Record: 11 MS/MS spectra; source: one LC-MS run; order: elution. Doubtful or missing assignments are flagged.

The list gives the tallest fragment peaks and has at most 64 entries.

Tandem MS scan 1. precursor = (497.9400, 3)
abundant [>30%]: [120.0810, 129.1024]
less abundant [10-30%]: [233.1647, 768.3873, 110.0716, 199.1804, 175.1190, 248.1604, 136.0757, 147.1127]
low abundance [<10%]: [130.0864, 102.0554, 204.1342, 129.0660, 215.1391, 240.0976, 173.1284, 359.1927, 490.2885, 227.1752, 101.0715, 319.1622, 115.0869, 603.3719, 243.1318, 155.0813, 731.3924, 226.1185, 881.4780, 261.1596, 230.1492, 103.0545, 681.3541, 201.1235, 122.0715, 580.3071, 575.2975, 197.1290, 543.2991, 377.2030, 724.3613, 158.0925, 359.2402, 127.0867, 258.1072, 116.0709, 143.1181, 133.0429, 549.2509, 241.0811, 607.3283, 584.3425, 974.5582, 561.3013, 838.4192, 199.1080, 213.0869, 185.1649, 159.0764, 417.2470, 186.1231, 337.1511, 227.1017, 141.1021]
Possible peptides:
  FLEQQ(deam)NKLLETK (confidence 45%)
  FLEQQN(deam)KLLETK (confidence 45%)
  FLEQ(deam)QNKLLETK (confidence 5%)
The site of the modification is ambiguous.
Peak labels (top candidate): imm(Q) at 101.0715; imm(E) at 102.0554; y2-NH3++ at 116.0709; imm(F) at 120.0810; y1-H2O at 129.1024; y1-NH3 at 130.0864; y1 at 147.1127; LL-CO internal at 199.1804; LE-CO internal at 215.1391; LL internal at 227.1752; y2-H2O at 230.1492; a2 at 233.1647; EQ-H2O internal at 240.0976; LE internal at 243.1318; y2 at 248.1604; EQ internal at 258.1072; b2 at 261.1596; y3-H2O at 359.1927; y3 at 377.2030; y4 at 490.2885; y9-NH3++ at 543.2991; y5 at 603.3719; y10-H2O++ at 607.3283; y8 at 974.5582

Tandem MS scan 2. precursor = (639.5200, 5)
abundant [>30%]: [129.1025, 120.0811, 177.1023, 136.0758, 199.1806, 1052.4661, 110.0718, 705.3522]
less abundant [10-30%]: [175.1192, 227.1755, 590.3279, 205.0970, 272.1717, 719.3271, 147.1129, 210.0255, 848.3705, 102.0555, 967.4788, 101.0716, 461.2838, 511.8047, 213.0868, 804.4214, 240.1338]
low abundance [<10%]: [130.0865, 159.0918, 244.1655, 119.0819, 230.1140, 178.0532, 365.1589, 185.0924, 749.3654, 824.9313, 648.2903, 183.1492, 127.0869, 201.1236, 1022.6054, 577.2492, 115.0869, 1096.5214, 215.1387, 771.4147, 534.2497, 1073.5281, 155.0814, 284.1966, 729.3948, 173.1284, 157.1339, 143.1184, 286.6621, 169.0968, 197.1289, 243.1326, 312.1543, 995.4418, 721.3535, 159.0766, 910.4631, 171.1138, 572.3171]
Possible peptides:
  GFTQ(deam)DFKEKDGYKPDVKIEYVDETGRK (confidence 80%)
  GFTQDFKEKDGYKPDVKIEYVDETGRK via the M+1 peak (confidence 10%)
The 1 Da shift has two readings: isotope or deamidation.
Peak labels (top candidate): imm(E) at 102.0555; imm(F) at 120.0811; y1-H2O at 129.1025; y1-NH3 at 130.0865; imm(Y) at 136.0758; y1 at 147.1129; a2 at 177.1023; b2 at 205.0970; y5-H2O++ at 286.6621; PDV internal at 312.1543; y4 at 461.2838; y5-H2O at 572.3171; y5 at 590.3279; y6 at 705.3522; y7 at 804.4214; y14++ at 824.9313; y8 at 967.4788; y9 at 1096.5214

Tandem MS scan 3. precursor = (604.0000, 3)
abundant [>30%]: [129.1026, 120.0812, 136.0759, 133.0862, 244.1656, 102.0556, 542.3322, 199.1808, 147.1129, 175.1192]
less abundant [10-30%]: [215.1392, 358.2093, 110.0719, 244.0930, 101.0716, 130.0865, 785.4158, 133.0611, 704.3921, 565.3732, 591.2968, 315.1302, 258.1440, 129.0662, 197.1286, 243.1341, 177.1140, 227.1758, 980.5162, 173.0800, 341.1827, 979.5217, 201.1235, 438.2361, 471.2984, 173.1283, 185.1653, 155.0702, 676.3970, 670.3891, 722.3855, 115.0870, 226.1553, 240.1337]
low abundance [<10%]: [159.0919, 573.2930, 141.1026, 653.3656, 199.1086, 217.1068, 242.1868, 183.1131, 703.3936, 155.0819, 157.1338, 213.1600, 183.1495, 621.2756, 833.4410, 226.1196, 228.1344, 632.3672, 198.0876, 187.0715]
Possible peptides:
  ELIKVLEEAN(deam)QAINPK (confidence 85%)
  another sequence or form (confidence 15%)
Mods: deamidation on N10
Peak labels: imm(Q) at 101.0716; a1 at 102.0556; y1-H2O at 129.1026; y1-NH3 at 130.0865; y1 at 147.1129; a2 at 215.1392; y2-H2O at 226.1553; b2 at 243.1341; y2 at 244.1656; AN(deam)Q internal at 315.1302; y3-NH3 at 341.1827; y3 at 358.2093; y5 at 542.3322; b5-H2O at 565.3732; y6-NH3 at 653.3656; y6 at 670.3891; y7 at 785.4158

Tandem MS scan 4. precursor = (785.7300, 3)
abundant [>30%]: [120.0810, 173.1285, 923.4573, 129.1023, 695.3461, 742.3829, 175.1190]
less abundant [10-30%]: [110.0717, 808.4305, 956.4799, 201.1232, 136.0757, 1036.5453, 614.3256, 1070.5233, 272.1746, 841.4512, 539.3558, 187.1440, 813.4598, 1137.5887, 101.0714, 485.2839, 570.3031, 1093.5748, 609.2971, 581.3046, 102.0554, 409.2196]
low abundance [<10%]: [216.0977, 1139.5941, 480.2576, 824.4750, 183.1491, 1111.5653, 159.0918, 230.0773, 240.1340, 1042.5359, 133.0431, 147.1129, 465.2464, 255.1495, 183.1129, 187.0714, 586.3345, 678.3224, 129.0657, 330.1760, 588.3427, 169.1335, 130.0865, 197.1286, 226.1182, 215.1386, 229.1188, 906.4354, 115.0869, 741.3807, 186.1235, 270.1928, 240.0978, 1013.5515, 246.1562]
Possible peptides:
  RLSQEQVDNFTLDINTAYAR via the M+1 peak (confidence 90%)
Mods: none
Peak labels: imm(Q) at 101.0714; imm(E) at 102.0554; imm(F) at 120.0810; imm(Y) at 136.0757; LS-CO internal at 173.1285; y1 at 175.1190; LS-H2O internal at 183.1129; TL-CO internal at 187.1440; TL-H2O internal at 197.1286; LS internal at 201.1232; TL internal at 215.1386; SQ internal at 216.0977; LD internal at 229.1188; DN internal at 230.0773; y2 at 246.1562; b2 at 270.1928; y3 at 409.2196; y4 at 480.2576; b4 at 485.2839; y5 at 581.3046; a5 at 586.3345; b10++ at 609.2971; b5 at 614.3256; y6-NH3 at 678.3224; y6 at 695.3461; b6 at 742.3829; y7 at 808.4305; a7 at 813.4598; b7 at 841.4512; y8-NH3 at 906.4354; y8 at 923.4573; b8 at 956.4799; y9 at 1036.5453; b9 at 1070.5233; y10 at 1137.5887

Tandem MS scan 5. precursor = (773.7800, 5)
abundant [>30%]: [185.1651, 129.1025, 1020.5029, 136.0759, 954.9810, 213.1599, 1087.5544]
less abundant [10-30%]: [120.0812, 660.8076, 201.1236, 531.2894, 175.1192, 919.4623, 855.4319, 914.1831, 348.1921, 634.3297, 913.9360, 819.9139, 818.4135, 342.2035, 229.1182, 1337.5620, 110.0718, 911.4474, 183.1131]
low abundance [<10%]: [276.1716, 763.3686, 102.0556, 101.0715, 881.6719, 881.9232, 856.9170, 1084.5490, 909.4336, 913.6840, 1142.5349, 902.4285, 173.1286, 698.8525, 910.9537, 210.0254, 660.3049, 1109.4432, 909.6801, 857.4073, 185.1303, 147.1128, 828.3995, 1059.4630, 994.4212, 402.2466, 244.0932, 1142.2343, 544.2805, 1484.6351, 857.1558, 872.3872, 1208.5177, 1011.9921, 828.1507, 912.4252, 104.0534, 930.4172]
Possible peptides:
  LVEVDSSRQQEYDFKMAQALEELRSQHDEQVR via the M+1 peak (confidence 90%)
Mods: none
Peak labels: imm(Q) at 101.0715; imm(E) at 102.0556; imm(M) at 104.0534; imm(H) at 110.0718; imm(F) at 120.0812; imm(Y) at 136.0759; y1 at 175.1192; AL internal at 185.1303; a2 at 185.1651; VE-CO internal at 201.1236; b2 at 213.1599; VE internal at 229.1182; FK internal at 276.1716; b3 at 342.2035; y3 at 402.2466; y4 at 531.2894; y10++ at 634.3297; y11++ at 698.8525; y12++ at 763.3686; y13++ at 819.9139; y14++ at 855.4319; y15-NH3++ at 910.9537; y15-NH3++ iso1 at 911.4474; y15++ at 919.4623; y16++ at 954.9810; y17-NH3++ at 1011.9921; y17++ at 1020.5029; y18++ at 1084.5490

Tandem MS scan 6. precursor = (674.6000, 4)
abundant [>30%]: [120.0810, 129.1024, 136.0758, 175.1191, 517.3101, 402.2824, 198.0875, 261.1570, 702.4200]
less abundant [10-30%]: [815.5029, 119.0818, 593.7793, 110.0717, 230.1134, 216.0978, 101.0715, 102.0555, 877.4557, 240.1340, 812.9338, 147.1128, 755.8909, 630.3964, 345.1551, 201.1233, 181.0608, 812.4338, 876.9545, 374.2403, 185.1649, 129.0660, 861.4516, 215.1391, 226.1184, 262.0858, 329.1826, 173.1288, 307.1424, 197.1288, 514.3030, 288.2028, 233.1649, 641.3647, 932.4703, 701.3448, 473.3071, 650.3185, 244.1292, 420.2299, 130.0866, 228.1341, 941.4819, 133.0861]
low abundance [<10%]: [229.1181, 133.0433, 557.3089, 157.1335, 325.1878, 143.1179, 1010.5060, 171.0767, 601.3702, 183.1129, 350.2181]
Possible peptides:
  TNEKVELQ(deam)ELNDRFANYIDKVR (confidence 65%)
  TNEKVELQELNDRFANYIDKVR via the M+1 peak (confidence 30%)
The 1 Da shift has two readings: isotope or deamidation.
Peak labels (top candidate): imm(E) at 102.0555; imm(F) at 120.0810; imm(Y) at 136.0758; y1 at 175.1191; b2-H2O at 198.0875; b2 at 216.0978; y3 at 402.2824; y4 at 517.3101; y5 at 630.3964; b11++ at 650.3185; b6 at 701.3448; y12++ at 755.8909; y13++ at 812.4338; y13++ iso1 at 812.9338; y14++ at 876.9545; y14++ iso1 at 877.4557; y15-H2O++ at 932.4703; y15++ at 941.4819

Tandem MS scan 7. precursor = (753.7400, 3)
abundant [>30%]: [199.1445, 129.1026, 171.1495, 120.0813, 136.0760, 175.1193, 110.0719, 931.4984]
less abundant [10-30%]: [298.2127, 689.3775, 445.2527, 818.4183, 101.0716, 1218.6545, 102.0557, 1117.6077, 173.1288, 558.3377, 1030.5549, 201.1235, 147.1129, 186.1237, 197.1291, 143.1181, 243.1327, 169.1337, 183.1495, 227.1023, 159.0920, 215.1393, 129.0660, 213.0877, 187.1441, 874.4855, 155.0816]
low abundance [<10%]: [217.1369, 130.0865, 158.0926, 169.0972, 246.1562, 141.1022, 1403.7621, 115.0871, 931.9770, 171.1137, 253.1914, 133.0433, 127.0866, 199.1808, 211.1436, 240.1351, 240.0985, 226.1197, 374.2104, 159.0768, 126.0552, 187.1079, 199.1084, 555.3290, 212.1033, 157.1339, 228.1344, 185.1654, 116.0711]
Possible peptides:
  VVVVGDQ(deam)SAGKTSVLEMIAQAR (confidence 90%)
  VVVVGDQSAGKTSVLEMIAQAR via the M+1 peak (confidence 5%)
The 1 Da shift has two readings: isotope or deamidation.
Mods: deamidation on Q7
Peak labels (top candidate): imm(Q) at 101.0716; imm(E) at 102.0557; AG internal at 129.0660; y1-NH3 at 158.0926; SA internal at 159.0768; SV-H2O internal at 169.0972; a2 at 171.1495; y1 at 175.1193; GK internal at 186.1237; SV internal at 187.1079; b2 at 199.1445; LE-CO internal at 215.1393; LE internal at 243.1327; y2 at 246.1562; b3 at 298.2127; y3 at 374.2104; y4 at 445.2527; y5 at 558.3377; y6 at 689.3775; y7 at 818.4183; y8 at 931.4984; y18++ at 931.9770; y10 at 1117.6077; y11 at 1218.6545; y13 at 1403.7621

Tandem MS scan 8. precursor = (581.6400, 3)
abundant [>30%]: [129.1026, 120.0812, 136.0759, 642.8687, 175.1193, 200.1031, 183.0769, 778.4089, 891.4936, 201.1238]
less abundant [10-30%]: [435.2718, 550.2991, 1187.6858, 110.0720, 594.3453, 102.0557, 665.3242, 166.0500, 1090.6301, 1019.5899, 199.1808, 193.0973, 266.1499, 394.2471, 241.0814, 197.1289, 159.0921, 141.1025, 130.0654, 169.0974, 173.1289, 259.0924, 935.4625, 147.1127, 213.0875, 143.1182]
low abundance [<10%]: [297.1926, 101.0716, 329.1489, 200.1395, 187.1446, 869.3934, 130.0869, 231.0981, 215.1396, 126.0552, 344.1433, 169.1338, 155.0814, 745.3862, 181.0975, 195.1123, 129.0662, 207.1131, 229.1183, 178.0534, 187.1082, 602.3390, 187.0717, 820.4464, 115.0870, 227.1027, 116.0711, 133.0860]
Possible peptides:
  AQEEPPAKLLDDLFR via the M+1 peak (confidence 90%)
Mods: none
Peak labels: imm(Q) at 101.0716; imm(E) at 102.0557; imm(F) at 120.0812; PA-CO internal at 141.1025; PA internal at 169.0974; y1 at 175.1193; b2-NH3 at 183.0769; PP internal at 195.1123; b2 at 200.1031; AK internal at 200.1395; LD-CO internal at 201.1238; EP internal at 227.1027; LD internal at 229.1183; EE-CO internal at 231.0981; EE-H2O internal at 241.0814; EE internal at 259.0924; PPA internal at 266.1499; PAK internal at 297.1926; b3 at 329.1489; LDD internal at 344.1433; PPAK internal at 394.2471; y3 at 435.2718; y4 at 550.2991; y10++ at 594.3453; y11++ at 642.8687; y5 at 665.3242; y6 at 778.4089; y7 at 891.4936; y8 at 1019.5899; y9 at 1090.6301; y10 at 1187.6858

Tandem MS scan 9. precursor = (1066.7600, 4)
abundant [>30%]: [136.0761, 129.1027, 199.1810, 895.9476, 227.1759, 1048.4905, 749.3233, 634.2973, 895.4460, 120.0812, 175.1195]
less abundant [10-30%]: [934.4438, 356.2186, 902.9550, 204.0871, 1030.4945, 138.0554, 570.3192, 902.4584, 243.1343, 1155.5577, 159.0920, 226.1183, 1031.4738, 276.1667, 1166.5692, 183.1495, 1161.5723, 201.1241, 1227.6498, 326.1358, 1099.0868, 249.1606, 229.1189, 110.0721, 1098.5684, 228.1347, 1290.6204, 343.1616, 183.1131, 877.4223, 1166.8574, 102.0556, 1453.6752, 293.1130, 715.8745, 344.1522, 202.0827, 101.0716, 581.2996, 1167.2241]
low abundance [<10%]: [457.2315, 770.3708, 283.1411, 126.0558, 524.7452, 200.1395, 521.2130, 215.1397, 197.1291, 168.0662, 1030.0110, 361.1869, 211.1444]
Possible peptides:
  ILEVDLKNGYGFVEFDDLRDADDAVYELNGKDLC(cam)GER via the M+1 peak (confidence 55%)
  ILEVDLKN(deam)GYGFVEFDDLRDADDAVYELNGKDLC(cam)GER (confidence 30%)
The 1 Da shift has two readings: isotope or deamidation.
Peak labels (top candidate): imm(E) at 102.0556; imm(F) at 120.0812; imm(Y) at 136.0761; y1 at 175.1195; a2 at 199.1810; LN-CO internal at 200.1395; EV-CO internal at 201.1241; LE-CO internal at 215.1397; b2 at 227.1759; LN internal at 228.1347; EV internal at 229.1189; LE internal at 243.1343; YE internal at 293.1130; y3-NH3 at 344.1522; b3 at 356.2186; y3 at 361.1869; LEVD internal at 457.2315; y4 at 521.2130; y9++ at 524.7452; b5 at 570.3192; y5 at 634.2973; b13-H2O++ at 715.8745; y6 at 749.3233; y20+++ at 770.3708; y7 at 877.4223; y8 at 934.4438; y9-NH3 at 1031.4738; y9 at 1048.4905; y10 at 1161.5723; y11 at 1290.6204; y12 at 1453.6752

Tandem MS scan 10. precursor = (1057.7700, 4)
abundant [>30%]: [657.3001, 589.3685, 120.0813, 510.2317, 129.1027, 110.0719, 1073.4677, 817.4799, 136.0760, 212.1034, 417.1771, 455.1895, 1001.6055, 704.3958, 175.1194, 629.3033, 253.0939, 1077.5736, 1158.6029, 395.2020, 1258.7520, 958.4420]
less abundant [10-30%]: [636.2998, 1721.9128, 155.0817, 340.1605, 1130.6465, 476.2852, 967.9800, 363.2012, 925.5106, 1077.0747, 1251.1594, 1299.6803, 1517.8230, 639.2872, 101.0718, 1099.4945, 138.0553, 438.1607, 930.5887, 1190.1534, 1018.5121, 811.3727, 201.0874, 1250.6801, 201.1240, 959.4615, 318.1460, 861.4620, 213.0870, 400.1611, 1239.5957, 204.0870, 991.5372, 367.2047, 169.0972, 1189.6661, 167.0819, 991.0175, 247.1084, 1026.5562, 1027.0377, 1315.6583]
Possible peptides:
  GSIHDFPGFDPNQDAEALYTAMKGFGSDKEAILDIITSR via the M+1 peak (confidence 90%)
Mods: none
Peak labels: imm(Q) at 101.0718; imm(H) at 110.0719; imm(F) at 120.0813; imm(Y) at 136.0760; PG internal at 155.0817; y1 at 175.1194; AE internal at 201.0874; SI internal at 201.1240; PN internal at 212.1034; DP internal at 213.0870; HD internal at 253.0939; PNQ internal at 340.1605; y3 at 363.2012; b4 at 395.2020; HDF internal at 400.1611; DFPG internal at 417.1771; DPNQ internal at 455.1895; y4 at 476.2852; b5 at 510.2317; y5 at 589.3685; a6 at 629.3033; b6-H2O at 639.2872; b6 at 657.3001; y6 at 704.3958; b8 at 811.3727; y7 at 817.4799; y16++ at 861.4620; y17++ at 925.5106; b9 at 958.4420; y18++ at 991.0175; y9 at 1001.6055; y19++ at 1026.5562; b10 at 1073.4677; y20++ at 1077.0747; y20++ iso1 at 1077.5736; y10 at 1130.6465; y21++ at 1158.6029; y23++ at 1250.6801; y11 at 1258.7520; y14 at 1517.8230; y16 at 1721.9128

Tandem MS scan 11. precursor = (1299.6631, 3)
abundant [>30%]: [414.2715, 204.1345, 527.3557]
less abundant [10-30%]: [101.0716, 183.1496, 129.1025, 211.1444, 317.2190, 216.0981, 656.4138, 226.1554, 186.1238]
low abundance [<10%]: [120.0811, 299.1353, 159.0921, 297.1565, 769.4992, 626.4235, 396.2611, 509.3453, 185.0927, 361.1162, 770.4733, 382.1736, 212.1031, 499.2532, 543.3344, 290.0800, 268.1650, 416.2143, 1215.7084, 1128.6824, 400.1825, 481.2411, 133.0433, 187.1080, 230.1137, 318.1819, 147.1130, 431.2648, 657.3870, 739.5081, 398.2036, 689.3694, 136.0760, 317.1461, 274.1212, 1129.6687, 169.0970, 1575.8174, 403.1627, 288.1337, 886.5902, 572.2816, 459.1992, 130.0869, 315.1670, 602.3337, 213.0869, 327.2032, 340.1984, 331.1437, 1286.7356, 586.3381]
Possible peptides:
  VSQTTWDSGFC(cam)AVNPKFVALIC(cam)EASGGGAFLVLPLGK (confidence 90%)
Mods: carbamidomethylation on C11 and carbamidomethylation on C22
Peak labels: imm(Q) at 101.0716; imm(F) at 120.0811; y1-H2O at 129.1025; y1-NH3 at 130.0869; imm(C(cam)) at 133.0433; y1 at 147.1130; imm(W) at 159.0921; b2-H2O at 169.0970; LP-CO internal at 183.1496; y2-H2O at 186.1238; b2 at 187.1080; y2 at 204.1345; LP internal at 211.1444; NP internal at 212.1031; SQ internal at 216.0981; PK internal at 226.1554; QT internal at 230.1137; PLG internal at 268.1650; IC(cam) internal at 274.1212; TW internal at 288.1337; C(cam)E internal at 290.0800; b3-H2O at 297.1565; SQT-H2O internal at 299.1353; b3 at 315.1670; SQT internal at 317.1461; y3 at 317.2190; FVA internal at 318.1819; C(cam)AV internal at 331.1437; NPK internal at 340.1984; C(cam)EA internal at 361.1162; y4-H2O at 396.2611; b4-H2O at 398.2036; TWD internal at 403.1627; y4 at 414.2715; b4 at 416.2143; FVAL internal at 431.2648; b5-H2O at 499.2532; y5 at 527.3557; y6 at 626.4235; PKFVAL internal at 656.4138; y7 at 739.5081; y12 at 1128.6824; y13 at 1215.7084; y16 at 1575.8174

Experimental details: The biological material was derived from Homo sapiens. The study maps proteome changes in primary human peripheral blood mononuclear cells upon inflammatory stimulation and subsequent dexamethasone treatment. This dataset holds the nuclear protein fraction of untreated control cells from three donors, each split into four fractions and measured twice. The proteins underwent trypsin digestion. These are HCD spectra.